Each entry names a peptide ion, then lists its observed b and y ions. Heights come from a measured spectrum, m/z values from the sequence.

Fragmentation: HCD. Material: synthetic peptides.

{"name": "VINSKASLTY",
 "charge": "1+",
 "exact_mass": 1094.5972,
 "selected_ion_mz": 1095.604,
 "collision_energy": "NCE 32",
 "mz_values": [213.160, 283.129, 327.203, 414.235, 542.330, 613.367, 682.377, 700.399, 769.409, 813.483, 883.452, 914.531],
 "intensity_values": [4499, 800, 4799, 4399, 3501, 9999, 6401, 5698, 1200, 3899, 1999, 1999],
 "ann": ["b2", "y2", "b3", "b4", "b5", "b6", "y6", "b7", "y7", "b8", "y8", "b9"]}

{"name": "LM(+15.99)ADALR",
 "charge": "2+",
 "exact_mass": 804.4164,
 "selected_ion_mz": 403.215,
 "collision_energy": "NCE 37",
 "mz_values": [175.119, 261.127, 288.203, 359.240, 474.267, 545.304, 692.340],
 "intensity_values": [6401, 800, 1000, 9999, 3000, 6801, 600],
 "ann": ["y1", "b2", "y2", "y3", "y4", "y5", "y6"]}

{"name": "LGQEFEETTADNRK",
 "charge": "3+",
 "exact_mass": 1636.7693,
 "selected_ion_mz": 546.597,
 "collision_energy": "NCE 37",
 "mz_values": [147.113, 171.113, 209.132, 266.646, 299.171, 302.164, 303.214, 352.688, 403.212, 417.257, 428.214, 467.733, 532.284, 575.282, 603.321, 605.789, 670.310, 704.369, 762.850, 805.416, 934.459, 1063.501, 1210.570, 1339.612],
 "intensity_values": [400, 2600, 500, 200, 1600, 800, 500, 1200, 1100, 9999, 600, 1000, 4199, 200, 6000, 1600, 800, 6298, 900, 5600, 4199, 2900, 1500, 800],
 "ann": ["y1", "b2", "y3²⁺", "y4²⁺", "b3", "y5²⁺", "y2", "y6²⁺", "y7²⁺", "y3", "b4", "y8²⁺", "y4", "b5", "y5", "y10²⁺", "y11²⁺", "y6", "y13²⁺", "y7", "y8", "y9", "y10", "y11"]}

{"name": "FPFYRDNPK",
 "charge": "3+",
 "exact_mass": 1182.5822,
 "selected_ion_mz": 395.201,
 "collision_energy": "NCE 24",
 "mz_values": [147.113, 244.166, 245.128, 358.208, 396.704, 470.238, 518.764, 792.400, 939.468],
 "intensity_values": [100, 500, 300, 300, 400, 2800, 9999, 300, 300],
 "ann": ["y1", "y2", "b2", "y3", "y6²⁺", "y7²⁺", "y8²⁺", "y6", "y7"]}

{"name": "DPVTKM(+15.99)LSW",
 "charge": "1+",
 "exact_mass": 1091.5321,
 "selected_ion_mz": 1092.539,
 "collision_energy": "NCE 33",
 "mz_values": [205.097, 213.087, 292.129, 312.155, 413.203, 541.298, 552.249, 680.344, 688.333, 781.391, 801.417, 880.460, 888.450, 977.512],
 "intensity_values": [400, 2099, 1100, 6601, 9999, 5898, 900, 3401, 4499, 3798, 3701, 200, 2099, 3300],
 "ann": ["y1", "b2", "y2", "b3", "b4", "b5", "y4", "y5", "b6", "y6", "b7", "y7", "b8", "y8"]}

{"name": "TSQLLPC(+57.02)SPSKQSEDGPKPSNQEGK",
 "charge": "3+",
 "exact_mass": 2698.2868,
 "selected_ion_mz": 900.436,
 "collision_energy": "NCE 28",
 "mz_values": [204.134, 317.146, 430.230, 521.270, 543.314, 578.783, 759.363, 906.940, 950.456, 984.511, 1030.471, 1041.532, 1078.997, 1135.540, 1156.559, 1192.082, 1248.587, 1372.634, 1658.769],
 "intensity_values": [326, 1196, 3044, 761, 870, 109, 1196, 761, 652, 109, 543, 1196, 9999, 1087, 109, 435, 217, 217, 109],
 "ann": ["y2", "b3", "b4", "y10²⁺", "b5", "y11²⁺", "y7", "y17²⁺", "y18²⁺", "y9", "y19²⁺", "y10", "y20²⁺", "y21²⁺", "y11", "y22²⁺", "b23²⁺", "y13", "b15"]}

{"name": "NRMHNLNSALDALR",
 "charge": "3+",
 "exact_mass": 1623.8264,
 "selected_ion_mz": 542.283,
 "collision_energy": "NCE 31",
 "mz_values": [175.119, 270.129, 271.151, 327.150, 359.240, 383.693, 402.192, 440.714, 474.267, 484.230, 519.749, 539.251, 576.291, 587.351, 633.804, 653.294, 658.388, 669.323, 745.420, 766.378, 859.463, 880.421, 972.547],
 "intensity_values": [1701, 1277, 213, 9999, 2127, 3191, 638, 3830, 2978, 1701, 638, 3191, 425, 4255, 425, 1915, 2340, 425, 3830, 638, 3830, 425, 638],
 "ann": ["y1", "b4²⁺", "b2", "b5²⁺", "y3", "b6²⁺", "b3", "b7²⁺", "y4", "b8²⁺", "b9²⁺", "b4", "b10²⁺", "y5", "b11²⁺", "b5", "y6", "b12²⁺", "y7", "b6", "y8", "b7", "y9"]}

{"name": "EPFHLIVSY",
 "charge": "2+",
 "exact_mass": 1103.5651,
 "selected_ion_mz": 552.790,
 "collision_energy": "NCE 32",
 "mz_values": [182.081, 269.113, 368.182, 511.230, 624.314, 737.398, 836.466, 923.499],
 "intensity_values": [8998, 9999, 300, 600, 2099, 2300, 1400, 300],
 "ann": ["y1", "y2", "y3", "b4", "b5", "b6", "b7", "b8"]}